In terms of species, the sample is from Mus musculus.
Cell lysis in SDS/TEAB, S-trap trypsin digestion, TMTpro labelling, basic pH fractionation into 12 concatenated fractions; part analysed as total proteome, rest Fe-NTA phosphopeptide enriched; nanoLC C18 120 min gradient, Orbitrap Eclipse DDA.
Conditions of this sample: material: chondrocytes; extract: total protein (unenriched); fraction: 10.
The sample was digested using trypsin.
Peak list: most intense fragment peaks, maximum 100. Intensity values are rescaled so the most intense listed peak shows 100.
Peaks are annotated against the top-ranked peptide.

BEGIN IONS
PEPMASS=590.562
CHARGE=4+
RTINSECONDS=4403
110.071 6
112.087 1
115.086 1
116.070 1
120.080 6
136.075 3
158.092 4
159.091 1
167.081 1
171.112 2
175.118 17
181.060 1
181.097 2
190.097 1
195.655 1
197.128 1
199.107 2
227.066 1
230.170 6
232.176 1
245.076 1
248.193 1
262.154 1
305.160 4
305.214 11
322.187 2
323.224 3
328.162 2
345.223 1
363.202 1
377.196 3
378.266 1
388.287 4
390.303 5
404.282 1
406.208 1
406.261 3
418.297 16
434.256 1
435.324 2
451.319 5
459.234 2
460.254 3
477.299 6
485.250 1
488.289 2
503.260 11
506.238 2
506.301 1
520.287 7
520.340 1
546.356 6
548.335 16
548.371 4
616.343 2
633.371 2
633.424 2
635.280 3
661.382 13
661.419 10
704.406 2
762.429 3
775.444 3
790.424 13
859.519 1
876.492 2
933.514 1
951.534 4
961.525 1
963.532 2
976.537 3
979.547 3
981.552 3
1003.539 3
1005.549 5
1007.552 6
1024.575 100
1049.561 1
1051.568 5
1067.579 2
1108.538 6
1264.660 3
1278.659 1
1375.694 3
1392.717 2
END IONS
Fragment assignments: Imm-R-NH3 = 112.09 | y1-NH3 = 158.09 | y1 = 175.12 | cleaved tag = 305.21 | y3 = 377.20 | a1 = 390.30 | b1 = 418.30 | y4 = 506.24 | b2 = 546.36 | y5 = 635.28 | b3 = 661.38 | a4 = 762.43 | b4 = 790.42 | y6-H2O = 1049.56 | y6 = 1067.58 | y8-CH4SO = 1264.66 | y9-CH4SO = 1392.72
Call: [TMTpro]-LQDEIQNM[Oxidation]K[TMTpro]EEMAR [firm]
Modified residues: a TMTpro tag on the N-terminus, oxidation on M8 and a TMTpro tag on K9
Elemental formula: C86[13C]14H169N23[15N]4O33S2
Intensity explained: 26%
Cleavages seen: 9 of 13
From protein: Vimentin (Vim, P20152)
Residues the ladder does not order: I5-M8, M12-A13
Probably co-isolated: [TMTpro]-TAALPTFR (2+, m/z 590.85): y2 = 322.19 | b2 = 477.30 | y4 = 520.29 | b3 = 548.34 | y5 = 633.37 | b4 = 661.42 | y6 = 704.41 | y7 = 775.44 | b6 = 859.52